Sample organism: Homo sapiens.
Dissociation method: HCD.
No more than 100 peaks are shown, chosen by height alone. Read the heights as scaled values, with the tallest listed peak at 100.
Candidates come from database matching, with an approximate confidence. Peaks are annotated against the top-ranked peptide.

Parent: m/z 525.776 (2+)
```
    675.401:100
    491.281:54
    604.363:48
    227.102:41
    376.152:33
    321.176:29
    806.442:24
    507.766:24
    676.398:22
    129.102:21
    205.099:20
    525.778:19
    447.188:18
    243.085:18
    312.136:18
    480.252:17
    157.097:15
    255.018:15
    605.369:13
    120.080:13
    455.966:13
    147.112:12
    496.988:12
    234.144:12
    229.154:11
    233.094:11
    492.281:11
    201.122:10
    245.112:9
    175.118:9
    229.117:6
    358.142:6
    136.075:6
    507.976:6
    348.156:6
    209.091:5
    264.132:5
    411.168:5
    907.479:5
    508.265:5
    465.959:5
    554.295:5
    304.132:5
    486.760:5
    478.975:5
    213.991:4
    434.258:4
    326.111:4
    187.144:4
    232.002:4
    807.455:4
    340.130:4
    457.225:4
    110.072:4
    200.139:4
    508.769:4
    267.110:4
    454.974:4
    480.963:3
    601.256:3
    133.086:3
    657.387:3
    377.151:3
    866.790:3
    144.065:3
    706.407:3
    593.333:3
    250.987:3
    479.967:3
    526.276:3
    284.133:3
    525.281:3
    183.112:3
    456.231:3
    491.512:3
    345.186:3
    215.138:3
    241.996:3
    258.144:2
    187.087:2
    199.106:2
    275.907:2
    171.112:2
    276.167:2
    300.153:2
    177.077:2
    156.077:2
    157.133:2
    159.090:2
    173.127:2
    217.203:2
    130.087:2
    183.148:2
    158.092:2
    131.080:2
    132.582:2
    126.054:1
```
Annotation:
| m/z | ion |
|---|---|
| 675.401 | y7 |
| 491.281 | y5 |
| 604.363 | y6 |
| 227.102 | b2-H2O |
| 376.152 | b3 |
| 321.176 | y3 |
| 806.442 | y8 |
| 676.398 | y7 M+1 |
| 129.102 | y1-H2O |
| 205.099 | int(TM-CO) |
| 525.778 | parent++ |
| 447.188 | b4 |
| 605.369 | y6 M+1 |
| 147.112 | y1 |
| 234.144 | y2 |
| 233.094 | int(TM) |
| 492.281 | y5 M+1 |
| 201.122 | int(LS) |
| 245.112 | b2 |
| 358.142 | b3-H2O |
| 348.156 | a3 |
| 304.132 | int(TMA) |
| 434.258 | y4 |
| 657.387 | y7-H2O |
| 144.065 | b1 |
| 526.276 | parent++ M+1 |
| 183.112 | int(LS-H2O) |
| 258.144 | int(GLS) |
| 171.112 | int(LG) |
| 173.127 | int(LS-CO) |
| 130.087 | y1-NH3 |
Best match: (ac)-TTMALGLSSK
ID confidence: 99%
Formula: C44H79N11O16S | Monoisotopic mass: 1049.5427 Da | Bond coverage: 9 of 9 | Protein match: RUN domain-containing protein 3A (RUNDC3A, Q59EK9) | Organism: Homo sapiens | Measured neutral mass: 1049.537 Da